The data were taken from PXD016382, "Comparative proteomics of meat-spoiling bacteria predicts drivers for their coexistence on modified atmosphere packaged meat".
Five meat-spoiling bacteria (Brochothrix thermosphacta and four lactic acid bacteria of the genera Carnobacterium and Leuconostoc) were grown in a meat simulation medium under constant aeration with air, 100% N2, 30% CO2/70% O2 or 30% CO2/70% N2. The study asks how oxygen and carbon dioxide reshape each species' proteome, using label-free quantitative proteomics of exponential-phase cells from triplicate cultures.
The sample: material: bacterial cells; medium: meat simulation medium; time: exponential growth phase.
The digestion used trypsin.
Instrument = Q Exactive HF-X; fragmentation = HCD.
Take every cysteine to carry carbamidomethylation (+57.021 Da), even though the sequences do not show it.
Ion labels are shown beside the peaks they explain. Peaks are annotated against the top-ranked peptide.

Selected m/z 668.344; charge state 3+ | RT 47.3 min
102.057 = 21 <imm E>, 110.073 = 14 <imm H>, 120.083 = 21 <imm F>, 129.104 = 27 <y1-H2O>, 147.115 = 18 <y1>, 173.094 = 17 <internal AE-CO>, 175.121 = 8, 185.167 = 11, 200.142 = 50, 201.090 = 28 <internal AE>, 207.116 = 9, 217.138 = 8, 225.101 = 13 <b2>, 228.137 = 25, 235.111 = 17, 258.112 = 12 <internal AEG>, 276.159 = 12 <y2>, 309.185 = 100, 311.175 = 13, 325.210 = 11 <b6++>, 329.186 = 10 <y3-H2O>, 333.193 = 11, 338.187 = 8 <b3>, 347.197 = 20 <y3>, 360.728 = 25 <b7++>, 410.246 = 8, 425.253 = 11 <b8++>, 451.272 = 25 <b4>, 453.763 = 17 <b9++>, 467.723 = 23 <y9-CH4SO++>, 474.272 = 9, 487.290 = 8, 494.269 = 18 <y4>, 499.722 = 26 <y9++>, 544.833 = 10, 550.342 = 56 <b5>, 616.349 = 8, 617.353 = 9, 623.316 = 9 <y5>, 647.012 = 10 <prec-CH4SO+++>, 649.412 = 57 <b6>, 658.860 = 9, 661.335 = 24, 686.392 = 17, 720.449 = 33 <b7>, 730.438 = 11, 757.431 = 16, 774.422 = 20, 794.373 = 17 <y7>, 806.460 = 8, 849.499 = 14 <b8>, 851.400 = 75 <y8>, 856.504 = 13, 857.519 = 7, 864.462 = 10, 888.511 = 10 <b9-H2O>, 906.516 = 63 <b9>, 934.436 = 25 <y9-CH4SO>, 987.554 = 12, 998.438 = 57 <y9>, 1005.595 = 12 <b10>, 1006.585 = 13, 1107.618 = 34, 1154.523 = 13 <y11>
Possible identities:
1) HSLIVVAEGVM(ox)GGNEFAEK, 0.99
Elemental formula: C87H139N23O29S
Theoretical neutral mass: 2001.9830 Da
Cleavages seen: 16 of 18
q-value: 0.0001
Protein match: ATP-dependent 6-phosphofructokinase (pfkA, A0AAW9JY02)
Organism: Carnobacterium maltaromaticum
Neutral mass: 2002.010 Da
Residues the ladder does not order: H1-S2, G13-N14